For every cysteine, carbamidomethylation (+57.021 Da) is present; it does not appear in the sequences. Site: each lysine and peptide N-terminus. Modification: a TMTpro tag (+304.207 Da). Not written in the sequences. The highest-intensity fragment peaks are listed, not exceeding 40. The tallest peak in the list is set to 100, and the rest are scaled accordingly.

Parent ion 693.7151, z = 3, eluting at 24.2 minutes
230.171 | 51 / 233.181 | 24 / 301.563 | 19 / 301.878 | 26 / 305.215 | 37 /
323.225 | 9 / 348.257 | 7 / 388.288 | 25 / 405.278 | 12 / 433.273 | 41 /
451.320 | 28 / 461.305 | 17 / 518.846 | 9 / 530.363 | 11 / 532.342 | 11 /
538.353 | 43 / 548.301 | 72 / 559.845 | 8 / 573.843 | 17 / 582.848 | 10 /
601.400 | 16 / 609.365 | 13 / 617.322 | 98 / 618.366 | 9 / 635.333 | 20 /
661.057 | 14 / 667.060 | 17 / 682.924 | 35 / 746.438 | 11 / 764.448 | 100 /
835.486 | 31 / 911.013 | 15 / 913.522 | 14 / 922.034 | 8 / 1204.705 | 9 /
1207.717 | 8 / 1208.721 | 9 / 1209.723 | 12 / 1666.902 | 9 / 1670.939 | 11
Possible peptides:
#1 QDS[+79.9663]PKAPESK (secure, 99%)
Calculated mass: 2078.1231 Da; Backbone bonds with an ion: 7 of 9; Protein match: Protein piccolo (Pclo, Q9QYX7); Position in protein: 634-643; Protein's organism: Mus musculus
Ion assignments:
- 764.448: y4
- 617.322: b3-98
- 548.301: b2
- 538.353: y2
- 433.273: b1
- 305.215: cleaved tag
- 682.924: y7^2+
- 835.486: y5
- 451.320: y1
- 573.843: b5-98^2+
- 601.400: internal PKA
- 661.057: parent-98^3+
- 609.365: b6-98^2+
- 405.278: a1
- 530.363: internal PK
- 746.438: y4-18

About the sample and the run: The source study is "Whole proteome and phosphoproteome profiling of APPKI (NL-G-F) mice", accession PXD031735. Sample source (organism): Mus musculus. Recorded for this sample: material: brain. Proteins were digested with trypsin. Mass spectrometer: Q Exactive HF. Fragmentation method: HCD.